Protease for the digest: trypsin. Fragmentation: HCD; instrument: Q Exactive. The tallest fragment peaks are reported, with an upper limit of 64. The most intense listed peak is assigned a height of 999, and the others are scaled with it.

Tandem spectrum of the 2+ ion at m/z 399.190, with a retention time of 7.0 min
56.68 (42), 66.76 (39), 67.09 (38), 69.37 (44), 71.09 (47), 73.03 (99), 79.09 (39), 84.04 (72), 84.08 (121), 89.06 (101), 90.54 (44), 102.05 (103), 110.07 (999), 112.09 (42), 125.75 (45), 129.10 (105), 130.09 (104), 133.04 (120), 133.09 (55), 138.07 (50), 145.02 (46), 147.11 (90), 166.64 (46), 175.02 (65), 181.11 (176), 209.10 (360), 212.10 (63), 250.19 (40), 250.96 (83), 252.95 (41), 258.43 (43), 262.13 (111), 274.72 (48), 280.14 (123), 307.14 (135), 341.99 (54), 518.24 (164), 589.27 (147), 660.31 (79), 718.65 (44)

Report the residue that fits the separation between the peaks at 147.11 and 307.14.
Observed 160.03, residue mass 160.03, matched to cysteine (C) with carbamidomethylation.

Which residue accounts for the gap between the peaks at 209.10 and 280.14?
The gap comes to 71.04. The residue that fits is alanine (A), residue mass 71.04.

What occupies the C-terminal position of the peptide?
K, lysine.

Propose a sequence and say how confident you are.
HAAPNC(cam)K (prob. 0.99)

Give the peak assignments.
147.11 y1; 307.14 y2; 518.24 y4; 589.27 y5; 660.31 y6; 209.10 b2; 280.14 b3; 129.10 y1-H2O; 130.09 y1-NH3; 262.13 b3-H2O; 181.11 a2; 212.10 int PN; 84.08 imm. K-NH3; 110.07 imm. H; 133.04 imm. C(cam)

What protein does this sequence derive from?
Malate dehydrogenase 1, cytoplasmic (MDH1, P93819, Arabidopsis thaliana), residues 120 to 126; number of other genes with the same peptide: 9.

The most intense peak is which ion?
At m/z 110.07 the ion is imm. H, which denotes the immonium ion of histidine.

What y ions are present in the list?
y1, y2, y4, y5 and y6.

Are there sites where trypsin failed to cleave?
No.